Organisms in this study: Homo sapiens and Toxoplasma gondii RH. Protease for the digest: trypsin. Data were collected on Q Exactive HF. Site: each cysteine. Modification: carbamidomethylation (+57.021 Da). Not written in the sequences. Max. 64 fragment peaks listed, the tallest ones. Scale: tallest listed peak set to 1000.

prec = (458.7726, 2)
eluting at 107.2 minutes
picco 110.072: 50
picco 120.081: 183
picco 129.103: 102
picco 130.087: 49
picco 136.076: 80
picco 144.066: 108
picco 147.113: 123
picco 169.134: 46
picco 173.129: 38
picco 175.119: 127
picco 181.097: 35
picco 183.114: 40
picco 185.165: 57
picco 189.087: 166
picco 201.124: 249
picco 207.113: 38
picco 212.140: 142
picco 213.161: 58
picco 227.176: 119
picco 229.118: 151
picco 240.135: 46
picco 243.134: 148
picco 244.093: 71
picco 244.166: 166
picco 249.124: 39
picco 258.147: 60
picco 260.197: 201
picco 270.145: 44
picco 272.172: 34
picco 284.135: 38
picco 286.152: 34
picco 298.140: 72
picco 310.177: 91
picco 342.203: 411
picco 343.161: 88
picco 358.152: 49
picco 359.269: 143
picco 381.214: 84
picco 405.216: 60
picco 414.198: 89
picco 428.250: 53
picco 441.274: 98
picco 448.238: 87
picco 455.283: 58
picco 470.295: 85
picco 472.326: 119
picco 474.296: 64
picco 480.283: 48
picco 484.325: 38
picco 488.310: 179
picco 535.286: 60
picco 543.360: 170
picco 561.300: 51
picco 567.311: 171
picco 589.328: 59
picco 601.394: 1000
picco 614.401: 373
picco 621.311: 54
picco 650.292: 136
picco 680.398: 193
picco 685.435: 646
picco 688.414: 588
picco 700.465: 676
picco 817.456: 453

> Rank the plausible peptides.
DTVLEVLK
Estimated confidence: 99%

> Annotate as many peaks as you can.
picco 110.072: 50 ?
picco 120.081: 183 ?
picco 129.103: 102 y1-H2O
picco 130.087: 49 y1-NH3
picco 136.076: 80 ?
picco 144.066: 108 ?
picco 147.113: 123 y1
picco 169.134: 46 ?
picco 173.129: 38 ?
picco 175.119: 127 ?
picco 181.097: 35 ?
picco 183.114: 40 ?
picco 185.165: 57 ?
picco 189.087: 166 a2
picco 201.124: 249 ?
picco 207.113: 38 ?
picco 212.140: 142 ?
picco 213.161: 58 ?
picco 227.176: 119 ?
picco 229.118: 151 ?
picco 240.135: 46 ?
picco 243.134: 148 ?
picco 244.093: 71 ?
picco 244.166: 166 ?
picco 249.124: 39 ?
picco 258.147: 60 ?
picco 260.197: 201 y2
picco 270.145: 44 ?
picco 272.172: 34 ?
picco 284.135: 38 ?
picco 286.152: 34 ?
picco 298.140: 72 b3-H2O
picco 310.177: 91 ?
picco 342.203: 411 int. VLE
picco 343.161: 88 ?
picco 358.152: 49 ?
picco 359.269: 143 y3
picco 381.214: 84 ?
picco 405.216: 60 ?
picco 414.198: 89 ?
picco 428.250: 53 ?
picco 441.274: 98 int. VLEV
picco 448.238: 87 ?
picco 455.283: 58 ?
picco 470.295: 85 y4-H2O
picco 472.326: 119 ?
picco 474.296: 64 ?
picco 480.283: 48 ?
picco 484.325: 38 ?
picco 488.310: 179 y4
picco 535.286: 60 ?
picco 543.360: 170 ?
picco 561.300: 51 ?
picco 567.311: 171 ?
picco 589.328: 59 ?
picco 601.394: 1000 y5
picco 614.401: 373 ?
picco 621.311: 54 ?
picco 650.292: 136 ?
picco 680.398: 193 ?
picco 685.435: 646 ?
picco 688.414: 588 ?
picco 700.465: 676 y6
picco 817.456: 453 ?
Further peaks fit a co-eluting peptide: DLAAALIAR, 2+, precursor 457.28. Ions: y1 175.119, b2 229.118, y4 472.326, y5 543.360, y6 614.401, y7 685.435